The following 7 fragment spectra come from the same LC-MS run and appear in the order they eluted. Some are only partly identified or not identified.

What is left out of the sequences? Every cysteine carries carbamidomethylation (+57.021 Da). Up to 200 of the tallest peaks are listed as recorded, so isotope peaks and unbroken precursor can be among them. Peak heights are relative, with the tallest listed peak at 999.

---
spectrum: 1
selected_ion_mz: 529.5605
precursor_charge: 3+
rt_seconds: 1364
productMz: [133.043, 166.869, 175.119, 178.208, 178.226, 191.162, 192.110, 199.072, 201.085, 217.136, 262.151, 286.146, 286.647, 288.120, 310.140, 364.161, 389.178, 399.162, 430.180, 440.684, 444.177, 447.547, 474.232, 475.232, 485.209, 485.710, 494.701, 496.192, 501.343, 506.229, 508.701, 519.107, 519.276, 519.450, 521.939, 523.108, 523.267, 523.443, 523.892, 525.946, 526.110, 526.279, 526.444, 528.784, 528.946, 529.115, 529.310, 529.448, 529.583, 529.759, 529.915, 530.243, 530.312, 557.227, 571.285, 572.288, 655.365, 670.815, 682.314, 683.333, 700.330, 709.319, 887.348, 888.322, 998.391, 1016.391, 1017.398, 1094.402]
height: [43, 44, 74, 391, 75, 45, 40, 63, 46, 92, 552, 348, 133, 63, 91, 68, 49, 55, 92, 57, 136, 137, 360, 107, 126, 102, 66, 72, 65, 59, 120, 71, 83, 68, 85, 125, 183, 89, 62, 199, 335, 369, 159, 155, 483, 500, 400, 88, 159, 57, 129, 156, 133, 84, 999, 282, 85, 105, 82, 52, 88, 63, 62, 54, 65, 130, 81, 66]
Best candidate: KHW[Dioxidation]NECEPPDSR
P(correct): 85%
Modifications: dioxidation on W3 | Mass error: +1.1 ppm | Intensity explained: 38% | Backbone bonds with an ion: 6 of 11
Annotation: y(1)+ at 175.119; y(2)+ at 262.151; y(4)+ at 474.232; y(5)+ at 571.285; y(5)++ at 286.146; y(6)+ at 700.330; b(5)++ at 364.161; b(6)+ at 887.348; b(6)++ at 444.177; b(7)+ at 1016.391; b(7)++ at 508.701; b(8)++ at 557.227; y(6)-H2O+ at 682.314; internal PPD at 310.140; Imm-C(cam) at 133.043; y(5)++ isotope at 286.647; y(4)+ isotope at 475.232; y(5)+ isotope at 572.288; b(7)+ isotope at 1017.398

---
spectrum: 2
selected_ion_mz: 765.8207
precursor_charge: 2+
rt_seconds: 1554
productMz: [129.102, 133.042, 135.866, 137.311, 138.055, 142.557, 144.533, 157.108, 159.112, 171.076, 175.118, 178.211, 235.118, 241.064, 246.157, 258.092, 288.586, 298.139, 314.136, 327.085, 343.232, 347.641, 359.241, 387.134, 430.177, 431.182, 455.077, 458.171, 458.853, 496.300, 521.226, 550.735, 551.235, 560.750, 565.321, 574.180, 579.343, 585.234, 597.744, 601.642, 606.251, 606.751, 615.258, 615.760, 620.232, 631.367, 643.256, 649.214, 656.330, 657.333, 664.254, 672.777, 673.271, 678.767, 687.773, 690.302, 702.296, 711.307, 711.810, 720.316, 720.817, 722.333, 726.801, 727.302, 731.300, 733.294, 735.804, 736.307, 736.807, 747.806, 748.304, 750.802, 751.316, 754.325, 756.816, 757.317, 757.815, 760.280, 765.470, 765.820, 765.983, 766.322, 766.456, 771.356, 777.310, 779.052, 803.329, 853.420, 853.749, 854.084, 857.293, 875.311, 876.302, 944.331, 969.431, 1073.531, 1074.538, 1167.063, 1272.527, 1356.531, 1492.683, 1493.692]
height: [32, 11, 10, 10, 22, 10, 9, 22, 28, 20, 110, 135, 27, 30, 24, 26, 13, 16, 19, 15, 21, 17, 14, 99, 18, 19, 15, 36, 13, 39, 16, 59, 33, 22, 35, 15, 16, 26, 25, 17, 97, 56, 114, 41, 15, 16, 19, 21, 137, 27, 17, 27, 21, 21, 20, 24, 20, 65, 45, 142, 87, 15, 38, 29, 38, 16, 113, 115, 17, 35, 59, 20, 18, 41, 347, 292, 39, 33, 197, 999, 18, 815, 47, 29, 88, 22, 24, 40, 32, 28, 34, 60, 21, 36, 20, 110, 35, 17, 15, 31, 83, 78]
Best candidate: unassigned

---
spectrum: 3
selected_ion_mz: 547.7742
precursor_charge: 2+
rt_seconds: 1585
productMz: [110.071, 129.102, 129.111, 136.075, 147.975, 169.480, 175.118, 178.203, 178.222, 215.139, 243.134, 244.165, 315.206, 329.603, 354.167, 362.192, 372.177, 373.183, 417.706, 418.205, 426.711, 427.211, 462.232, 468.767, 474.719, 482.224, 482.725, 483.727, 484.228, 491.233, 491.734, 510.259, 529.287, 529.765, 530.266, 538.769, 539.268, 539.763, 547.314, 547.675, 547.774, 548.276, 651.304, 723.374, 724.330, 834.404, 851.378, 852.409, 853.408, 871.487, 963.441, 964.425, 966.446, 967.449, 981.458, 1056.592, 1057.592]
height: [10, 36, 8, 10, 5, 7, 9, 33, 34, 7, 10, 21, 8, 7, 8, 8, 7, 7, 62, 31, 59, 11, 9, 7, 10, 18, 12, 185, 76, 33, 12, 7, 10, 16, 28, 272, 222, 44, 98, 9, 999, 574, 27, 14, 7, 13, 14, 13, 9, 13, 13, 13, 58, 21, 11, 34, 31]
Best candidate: IEELKEAPK with a calcium ion in place of two protons (+37.947 Da) (unlocalised)
P(correct): 90%
Annotation: y(2)+ at 244.165; y(3)+ at 315.206; y(6)+ at 723.374; y(6)++ at 362.192; y(7)+ at 852.409; y(7)++ at 426.711; y(8)+ at 981.458; y(8)++ at 491.233; b(2)+ at 243.134; b(3)+ at 372.177; b(7)+ at 851.378; b(8)++ at 474.719; y(1)-H2O+ at 129.102; y(7)-H2O+ at 834.404; y(7)-H2O++ at 417.706; y(8)-H2O+ at 963.441; y(8)-NH3+ at 964.425; y(8)-H2O++ at 482.224; b(3)-H2O+ at 354.167; a(2)+ at 215.139; parent-H2O++ at 538.769; parent++ at 547.774; y(7)-H2O++ isotope at 418.205; y(7)++ isotope at 427.211; y(8)-H2O++ isotope at 482.725; y(8)++ isotope at 491.734; parent-H2O++ isotope at 539.268; parent++ isotope at 548.276; y(7)+ isotope at 853.408

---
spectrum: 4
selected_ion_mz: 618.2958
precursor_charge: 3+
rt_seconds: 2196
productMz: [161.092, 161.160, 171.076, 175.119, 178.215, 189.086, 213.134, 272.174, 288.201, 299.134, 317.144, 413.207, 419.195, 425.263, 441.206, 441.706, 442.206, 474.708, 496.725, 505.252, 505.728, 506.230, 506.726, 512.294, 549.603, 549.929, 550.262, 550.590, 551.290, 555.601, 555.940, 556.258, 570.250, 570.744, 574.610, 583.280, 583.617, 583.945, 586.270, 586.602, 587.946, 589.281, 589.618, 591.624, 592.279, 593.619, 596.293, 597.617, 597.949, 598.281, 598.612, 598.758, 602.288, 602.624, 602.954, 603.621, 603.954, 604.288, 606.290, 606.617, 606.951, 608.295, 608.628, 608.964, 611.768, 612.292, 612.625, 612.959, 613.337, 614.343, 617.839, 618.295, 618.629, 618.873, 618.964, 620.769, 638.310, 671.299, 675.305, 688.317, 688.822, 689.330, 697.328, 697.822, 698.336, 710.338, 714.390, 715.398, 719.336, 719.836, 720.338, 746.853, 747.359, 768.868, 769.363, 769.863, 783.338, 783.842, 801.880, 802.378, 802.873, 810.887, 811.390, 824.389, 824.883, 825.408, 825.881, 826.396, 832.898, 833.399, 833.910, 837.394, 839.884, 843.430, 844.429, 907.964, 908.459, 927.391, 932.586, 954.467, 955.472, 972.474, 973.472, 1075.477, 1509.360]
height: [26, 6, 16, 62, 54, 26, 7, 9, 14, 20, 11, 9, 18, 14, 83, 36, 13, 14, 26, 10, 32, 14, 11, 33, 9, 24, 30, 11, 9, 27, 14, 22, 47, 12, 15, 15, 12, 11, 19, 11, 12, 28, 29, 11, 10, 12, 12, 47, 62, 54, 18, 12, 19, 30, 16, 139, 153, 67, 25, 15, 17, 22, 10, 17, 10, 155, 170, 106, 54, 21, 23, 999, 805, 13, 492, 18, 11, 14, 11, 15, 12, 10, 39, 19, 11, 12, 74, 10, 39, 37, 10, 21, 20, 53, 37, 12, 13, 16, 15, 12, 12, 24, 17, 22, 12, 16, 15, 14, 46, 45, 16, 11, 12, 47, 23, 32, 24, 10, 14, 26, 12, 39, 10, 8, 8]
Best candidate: STQVGEIKEETTSHLR with a calcium ion in place of two protons (+37.947 Da) (unlocalised)
P(correct): 90%
Organism: Macaca mulatta
Annotation: y(1)+ at 175.119; y(2)+ at 288.201; y(3)+ at 425.263; y(3)++ at 213.134; y(4)+ at 512.294; y(5)+ at 613.337; y(6)+ at 714.390; y(7)+ at 843.430; y(8)+ at 972.474; y(12)++ at 719.336; y(13)++ at 768.868; y(14)++ at 832.898; y(14)+++ at 555.601; y(15)+++ at 589.281; b(2)+ at 189.086; b(3)+ at 317.144; b(8)++ at 441.206; b(9)++ at 505.728; b(10)++ at 570.250; b(11)++ at 620.769; b(12)++ at 671.299; b(14)++ at 783.338; b(15)++ at 839.884; y(7)-H2O+ at 825.408; y(7)-NH3+ at 826.396; y(7)-H2O++ at 413.207; y(8)-H2O+ at 954.467; y(12)-H2O++ at 710.338; y(14)-NH3++ at 824.389; b(2)-H2O+ at 171.076; b(3)-H2O+ at 299.134; b(9)-H2O++ at 496.725; b(11)-H2O++ at 611.768; a(2)+ at 161.092; parent-H2O+++ at 612.292; parent+++ at 618.295; b(8)++ isotope at 441.706; b(8)++ 2nd isotope at 442.206; b(9)++ isotope at 506.230; y(14)+++ isotope at 555.940; y(15)+++ isotope at 589.618; parent-H2O+++ isotope at 612.625; parent-H2O+++ 2nd isotope at 612.959; y(5)+ isotope at 614.343; parent+++ isotope at 618.629; parent+++ 2nd isotope at 618.964; y(6)+ isotope at 715.398; y(12)++ isotope at 719.836; y(12)++ 2nd isotope at 720.338; y(13)++ isotope at 769.363; y(13)++ 2nd isotope at 769.863; b(14)++ isotope at 783.842; y(14)-NH3++ isotope at 824.883; y(14)++ isotope at 833.399; y(7)+ isotope at 844.429; y(8)-H2O+ isotope at 955.472; y(8)+ isotope at 973.472

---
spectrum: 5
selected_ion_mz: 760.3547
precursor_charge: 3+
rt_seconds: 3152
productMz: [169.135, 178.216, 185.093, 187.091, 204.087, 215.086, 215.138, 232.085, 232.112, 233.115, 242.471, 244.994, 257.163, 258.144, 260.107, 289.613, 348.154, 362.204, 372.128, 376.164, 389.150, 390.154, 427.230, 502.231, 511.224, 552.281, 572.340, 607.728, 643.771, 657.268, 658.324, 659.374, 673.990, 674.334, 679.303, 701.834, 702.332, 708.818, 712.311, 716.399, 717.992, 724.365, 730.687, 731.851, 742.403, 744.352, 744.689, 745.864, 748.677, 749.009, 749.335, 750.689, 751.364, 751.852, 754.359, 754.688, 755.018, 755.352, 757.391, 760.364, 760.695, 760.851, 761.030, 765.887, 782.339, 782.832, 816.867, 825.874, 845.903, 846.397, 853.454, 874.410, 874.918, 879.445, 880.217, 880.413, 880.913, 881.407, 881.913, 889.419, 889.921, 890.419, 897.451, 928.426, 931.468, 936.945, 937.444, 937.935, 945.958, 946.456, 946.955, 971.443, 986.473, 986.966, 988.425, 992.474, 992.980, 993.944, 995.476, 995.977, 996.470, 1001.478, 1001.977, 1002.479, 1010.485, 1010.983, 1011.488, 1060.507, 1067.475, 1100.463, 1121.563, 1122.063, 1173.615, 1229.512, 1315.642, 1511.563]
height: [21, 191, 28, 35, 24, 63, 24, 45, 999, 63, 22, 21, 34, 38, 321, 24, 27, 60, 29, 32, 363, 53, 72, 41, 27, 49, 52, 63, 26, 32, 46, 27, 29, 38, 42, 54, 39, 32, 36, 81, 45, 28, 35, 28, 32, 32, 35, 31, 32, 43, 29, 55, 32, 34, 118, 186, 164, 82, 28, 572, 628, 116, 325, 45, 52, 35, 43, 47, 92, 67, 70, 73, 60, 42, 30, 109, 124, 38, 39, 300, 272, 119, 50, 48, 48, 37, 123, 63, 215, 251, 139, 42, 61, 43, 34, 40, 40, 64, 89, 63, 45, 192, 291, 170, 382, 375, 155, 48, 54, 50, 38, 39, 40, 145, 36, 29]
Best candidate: CVEISCKSPDVIHGSPISQK with a calcium ion in place of two protons (+37.947 Da); the site is not settled
P(correct): 90%
Annotation: y(3)+ at 362.204; y(5)+ at 572.340; y(6)+ at 659.374; y(7)+ at 716.399; y(8)+ at 853.454; y(8)++ at 427.230; y(12)+ at 1315.642; y(12)++ at 658.324; y(13)++ at 701.834; y(14)++ at 765.887; y(15)++ at 845.903; y(16)++ at 889.419; y(17)++ at 945.958; y(18)++ at 1010.485; y(18)+++ at 673.990; b(2)+ at 260.107; b(3)+ at 389.150; b(4)+ at 502.231; b(10)++ at 607.728; b(11)++ at 657.268; b(13)++ at 782.339; y(2)-H2O+ at 257.163; y(2)-NH3+ at 258.144; y(16)-H2O++ at 880.413; y(17)-H2O++ at 936.945; y(17)-NH3++ at 937.444; y(18)-H2O++ at 1001.478; y(18)-NH3++ at 1001.977; b(18)-H2O++ at 993.944; a(2)+ at 232.112; parent-H2O+++ at 754.359; parent-NH3+++ at 754.688; internal SP at 185.093; internal SCK at 376.164; a(2)+ isotope at 233.115; b(3)+ isotope at 390.154; y(13)++ isotope at 702.332; parent-NH3+++ isotope at 755.018; parent-NH3+++ 2nd isotope at 755.352; y(15)++ isotope at 846.397; y(16)-H2O++ isotope at 880.913; y(16)-H2O++ 2nd isotope at 881.407; y(16)-H2O++ 3rd isotope at 881.913; y(16)++ isotope at 889.921; y(16)++ 2nd isotope at 890.419; y(17)++ isotope at 946.456; y(17)++ 2nd isotope at 946.955; y(18)-NH3++ isotope at 1002.479; y(18)++ isotope at 1010.983; y(18)++ 2nd isotope at 1011.488

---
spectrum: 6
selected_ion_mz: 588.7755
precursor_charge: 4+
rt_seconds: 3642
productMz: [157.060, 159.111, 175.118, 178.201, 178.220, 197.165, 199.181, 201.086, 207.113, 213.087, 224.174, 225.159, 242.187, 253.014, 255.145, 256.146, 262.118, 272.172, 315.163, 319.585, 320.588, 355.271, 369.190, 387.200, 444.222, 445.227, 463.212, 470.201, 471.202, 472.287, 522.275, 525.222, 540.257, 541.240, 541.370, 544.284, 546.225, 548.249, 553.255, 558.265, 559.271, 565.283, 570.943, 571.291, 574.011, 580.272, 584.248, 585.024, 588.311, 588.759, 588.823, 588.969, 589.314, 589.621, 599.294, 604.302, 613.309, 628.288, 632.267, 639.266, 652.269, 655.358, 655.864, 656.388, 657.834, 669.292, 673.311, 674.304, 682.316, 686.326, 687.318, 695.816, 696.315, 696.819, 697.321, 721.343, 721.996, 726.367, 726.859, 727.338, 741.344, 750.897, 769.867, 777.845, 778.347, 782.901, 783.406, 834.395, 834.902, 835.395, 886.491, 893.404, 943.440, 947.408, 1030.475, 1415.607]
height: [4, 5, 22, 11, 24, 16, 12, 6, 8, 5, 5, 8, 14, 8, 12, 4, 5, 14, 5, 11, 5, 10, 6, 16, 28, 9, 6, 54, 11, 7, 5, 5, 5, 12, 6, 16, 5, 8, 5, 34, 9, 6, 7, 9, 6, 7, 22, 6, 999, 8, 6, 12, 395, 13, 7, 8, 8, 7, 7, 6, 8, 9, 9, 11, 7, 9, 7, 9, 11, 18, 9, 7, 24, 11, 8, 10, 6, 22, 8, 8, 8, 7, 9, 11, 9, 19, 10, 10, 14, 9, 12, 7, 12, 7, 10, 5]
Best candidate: KLISVDTEHSNIYLQNGPDR + an iron(III) ion in place of three protons (+52.911 Da) (site open)
P(correct): 90%
Annotation: y(1)+ at 175.118; y(3)+ at 387.200; y(4)+ at 444.222; y(5)+ at 558.265; y(6)+ at 686.326; b(2)+ at 242.187; b(3)+ at 355.271; b(5)+ at 541.370; b(6)+ at 656.388; b(8)++ at 470.201; b(11)++ at 639.266; b(12)++ at 695.816; y(3)-H2O+ at 369.190; y(5)-H2O+ at 540.257; y(5)-NH3+ at 541.240; y(6)-NH3+ at 669.292; b(2)-H2O+ at 224.174; b(2)-NH3+ at 225.159; y(4)+ isotope at 445.227; y(5)+ isotope at 559.271

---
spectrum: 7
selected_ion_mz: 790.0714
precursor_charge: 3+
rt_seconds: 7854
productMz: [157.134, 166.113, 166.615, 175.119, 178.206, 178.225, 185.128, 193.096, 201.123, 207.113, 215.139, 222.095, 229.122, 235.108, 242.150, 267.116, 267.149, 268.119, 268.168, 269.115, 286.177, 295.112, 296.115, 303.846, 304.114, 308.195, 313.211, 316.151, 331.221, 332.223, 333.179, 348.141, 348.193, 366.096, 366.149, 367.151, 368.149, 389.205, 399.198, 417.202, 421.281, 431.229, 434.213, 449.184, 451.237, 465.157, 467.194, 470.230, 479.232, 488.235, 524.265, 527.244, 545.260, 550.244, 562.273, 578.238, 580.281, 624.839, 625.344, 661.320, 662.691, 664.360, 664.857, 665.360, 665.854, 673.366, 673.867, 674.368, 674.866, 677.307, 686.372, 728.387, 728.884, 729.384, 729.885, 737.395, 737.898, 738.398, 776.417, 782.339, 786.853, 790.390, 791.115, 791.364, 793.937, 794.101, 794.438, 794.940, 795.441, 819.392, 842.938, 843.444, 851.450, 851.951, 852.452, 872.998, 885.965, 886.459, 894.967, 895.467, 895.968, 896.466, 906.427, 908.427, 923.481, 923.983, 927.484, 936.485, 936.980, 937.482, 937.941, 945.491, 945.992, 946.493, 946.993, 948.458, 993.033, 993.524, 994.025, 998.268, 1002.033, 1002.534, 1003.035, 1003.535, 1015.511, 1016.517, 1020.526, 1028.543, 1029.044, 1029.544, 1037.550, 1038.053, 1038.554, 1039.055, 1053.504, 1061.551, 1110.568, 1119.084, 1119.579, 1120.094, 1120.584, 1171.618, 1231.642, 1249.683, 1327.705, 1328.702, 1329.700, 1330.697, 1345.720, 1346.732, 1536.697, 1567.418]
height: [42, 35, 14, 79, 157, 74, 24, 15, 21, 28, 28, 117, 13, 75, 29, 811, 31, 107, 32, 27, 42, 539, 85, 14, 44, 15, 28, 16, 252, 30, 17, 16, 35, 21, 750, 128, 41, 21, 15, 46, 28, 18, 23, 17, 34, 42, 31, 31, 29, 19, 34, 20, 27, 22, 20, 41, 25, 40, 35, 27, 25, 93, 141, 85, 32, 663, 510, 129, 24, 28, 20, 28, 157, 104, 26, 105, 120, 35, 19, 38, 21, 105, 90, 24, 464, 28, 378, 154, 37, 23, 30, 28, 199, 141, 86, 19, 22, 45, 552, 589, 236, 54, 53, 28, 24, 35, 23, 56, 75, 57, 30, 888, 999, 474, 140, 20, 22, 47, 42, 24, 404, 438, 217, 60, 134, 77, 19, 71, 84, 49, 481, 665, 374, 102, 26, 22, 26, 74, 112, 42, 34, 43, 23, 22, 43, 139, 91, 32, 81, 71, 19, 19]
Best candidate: unidentified

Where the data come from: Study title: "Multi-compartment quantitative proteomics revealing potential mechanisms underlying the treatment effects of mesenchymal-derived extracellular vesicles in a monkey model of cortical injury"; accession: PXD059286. The specimen is from Macaca mulatta. The proteins had been digested by trypsin. Fragmentation was carried out by HCD, with Orbitrap Fusion Lumos as the instrument.